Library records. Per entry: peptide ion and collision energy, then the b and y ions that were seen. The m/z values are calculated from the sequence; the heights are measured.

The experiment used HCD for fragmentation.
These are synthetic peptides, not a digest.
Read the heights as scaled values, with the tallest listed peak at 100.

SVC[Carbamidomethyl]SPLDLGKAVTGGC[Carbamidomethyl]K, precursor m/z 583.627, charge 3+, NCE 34
147.113 / 29 "y(1)",
187.108 / 30 "b(2)",
307.143 / 7 "y(2)",
347.138 / 7 "b(3)",
364.165 / 7 "y(3)",
421.186 / 11 "y(4)",
439.232 / 8 "y(9)(2+)",
495.774 / 8 "y(10)(2+)",
522.234 / 23 "y(5)",
553.287 / 14 "y(11)(2+)",
609.829 / 4 "y(12)(2+)",
621.302 / 11 "y(6)",
658.356 / 100 "y(13)(2+)",
692.340 / 24 "y(7)",
693.358 / 7 "b(14)(2+)",
701.872 / 34 "y(14)(2+)",
781.887 / 45 "y(15)(2+)",
820.435 / 6 "y(8)",
877.456 / 33 "y(9)",
990.540 / 16 "y(10)",
1105.567 / 21 "y(11)",
1218.651 / 4 "y(12)",
1315.704 / 15 "y(13)"

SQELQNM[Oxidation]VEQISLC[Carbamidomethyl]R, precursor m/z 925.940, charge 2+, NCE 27
175.119 / 9 "y(1)",
216.098 / 34 "b(2)",
335.150 / 29 "y(2)",
345.140 / 55 "b(3)",
448.234 / 20 "y(3)",
458.225 / 23 "b(4)",
535.266 / 100 "y(4)",
586.283 / 10 "b(5)",
633.302 / 3 "y(10)(2+)",
648.350 / 29 "y(5)",
697.332 / 10 "y(11)(2+)",
700.326 / 6 "b(6)",
753.874 / 18 "y(12)(2+)",
776.408 / 32 "y(6)",
818.395 / 7 "y(13)(2+)",
847.361 / 11 "b(7)",
882.424 / 3 "y(14)(2+)",
905.451 / 59 "y(7)",
946.430 / 9 "b(8)",
1004.519 / 36 "y(8)",
1075.472 / 6 "b(9)",
1151.555 / 23 "y(9)",
1203.531 / 7 "b(10)",
1265.598 / 60 "y(10)",
1316.615 / 13 "b(11)",
1393.656 / 37 "y(11)",
1403.647 / 2 "b(12)",
1506.740 / 13 "y(12)",
1516.731 / 1 "b(13)",
1635.783 / 8 "y(13)"

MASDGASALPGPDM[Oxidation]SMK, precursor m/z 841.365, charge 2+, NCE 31
203.085 / 7 "b(2)",
290.117 / 2 "b(3)",
405.144 / 2 "b(4)",
512.221 / 5 "y(4)",
533.202 / 2 "b(6)",
620.234 / 2 "b(7)",
691.272 / 4 "b(8)",
724.300 / 11 "y(6)",
781.322 / 7 "y(7)",
804.356 / 2 "b(9)",
878.375 / 100 "y(8)",
991.459 / 13 "y(9)",
1062.496 / 6 "y(10)",
1149.528 / 14 "y(11)",
1277.586 / 4 "y(13)"

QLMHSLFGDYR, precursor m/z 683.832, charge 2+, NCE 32
175.119 / 12 "y(1)",
242.150 / 12 "b(2)",
338.182 / 100 "y(2)",
373.190 / 7 "b(3)",
453.209 / 1 "y(3)",
497.741 / 13 "y(8)(2+)",
510.231 / 8 "y(4)",
563.261 / 5 "y(9)(2+)",
597.281 / 2 "b(5)",
619.803 / 2 "y(10)(2+)",
657.299 / 18 "y(5)",
710.365 / 1 "b(6)",
770.383 / 14 "y(6)",
857.415 / 40 "y(7)",
994.474 / 24 "y(8)",
1029.482 / 2 "b(9)",
1125.515 / 18 "y(9)"